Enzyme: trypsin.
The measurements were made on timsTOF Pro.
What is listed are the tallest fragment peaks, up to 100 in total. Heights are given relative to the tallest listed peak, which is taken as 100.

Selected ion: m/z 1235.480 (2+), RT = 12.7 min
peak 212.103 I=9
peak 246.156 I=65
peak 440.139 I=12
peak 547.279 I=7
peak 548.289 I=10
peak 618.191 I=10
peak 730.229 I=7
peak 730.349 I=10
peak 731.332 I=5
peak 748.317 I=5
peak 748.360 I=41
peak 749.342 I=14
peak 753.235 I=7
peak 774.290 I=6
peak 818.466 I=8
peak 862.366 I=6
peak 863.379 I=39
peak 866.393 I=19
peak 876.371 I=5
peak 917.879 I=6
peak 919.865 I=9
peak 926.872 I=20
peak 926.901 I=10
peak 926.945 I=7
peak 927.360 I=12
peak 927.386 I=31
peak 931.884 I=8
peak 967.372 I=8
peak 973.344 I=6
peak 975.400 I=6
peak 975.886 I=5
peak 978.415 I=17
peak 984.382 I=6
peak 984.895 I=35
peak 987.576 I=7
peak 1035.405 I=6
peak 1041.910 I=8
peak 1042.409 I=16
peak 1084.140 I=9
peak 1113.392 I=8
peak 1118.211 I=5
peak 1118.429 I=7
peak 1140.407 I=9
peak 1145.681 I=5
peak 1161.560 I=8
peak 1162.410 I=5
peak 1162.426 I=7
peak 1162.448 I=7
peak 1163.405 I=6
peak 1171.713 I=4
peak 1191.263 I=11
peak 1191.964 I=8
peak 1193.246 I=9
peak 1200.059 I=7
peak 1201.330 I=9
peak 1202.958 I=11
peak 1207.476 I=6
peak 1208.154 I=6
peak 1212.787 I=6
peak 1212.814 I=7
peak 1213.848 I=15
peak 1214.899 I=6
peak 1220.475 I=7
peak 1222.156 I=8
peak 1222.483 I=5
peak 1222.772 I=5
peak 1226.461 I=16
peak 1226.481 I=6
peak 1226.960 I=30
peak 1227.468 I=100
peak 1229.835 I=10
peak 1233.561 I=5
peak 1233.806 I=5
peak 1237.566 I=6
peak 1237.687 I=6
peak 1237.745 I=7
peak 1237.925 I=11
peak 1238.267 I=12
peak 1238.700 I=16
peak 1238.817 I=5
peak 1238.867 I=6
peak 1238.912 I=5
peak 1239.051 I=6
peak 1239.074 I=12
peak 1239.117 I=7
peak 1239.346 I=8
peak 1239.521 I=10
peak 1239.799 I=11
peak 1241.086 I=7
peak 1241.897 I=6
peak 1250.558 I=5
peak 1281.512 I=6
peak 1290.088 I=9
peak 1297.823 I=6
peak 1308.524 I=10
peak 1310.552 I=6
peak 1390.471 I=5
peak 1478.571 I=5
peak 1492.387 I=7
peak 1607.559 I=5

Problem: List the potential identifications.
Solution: SANDDDESRGDTNDDDSNSVDAR
ID confidence: very strong
Next best: nothing close

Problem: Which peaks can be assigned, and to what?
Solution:
246.156	y2
547.279	y5
618.191	b6
730.229	b7-NH3
730.349	y7-H2O
731.332	y7-NH3
748.360	y7
862.366	y16(2+)
863.379	y8
917.879	y17-H2O(2+)
926.872	y17(2+)
973.344	b9-NH3
975.400	y18-H2O(2+)
975.886	y18-NH3(2+)
978.415	y9
984.382	y18(2+)
1041.910	y19(2+)
1042.409	y19(2+) 13C
1162.426	b11
1191.964	y22(2+)
1207.476	y11
1226.481	parent-H2O(2+)
1226.960	parent-NH3(2+)
1308.524	y12
1607.559	b15

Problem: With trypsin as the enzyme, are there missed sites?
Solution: Total missed: 1 (after R9).

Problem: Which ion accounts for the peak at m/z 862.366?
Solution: Ion: y16(2+). m/z: 862.366. Corresponds to the last 16 residues (SRGDTNDDDSNSVDAR), charge 2+.

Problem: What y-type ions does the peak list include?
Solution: y2, y5, y7, y8, y9, y11, y12, y16, y17, y18, y19 and y22.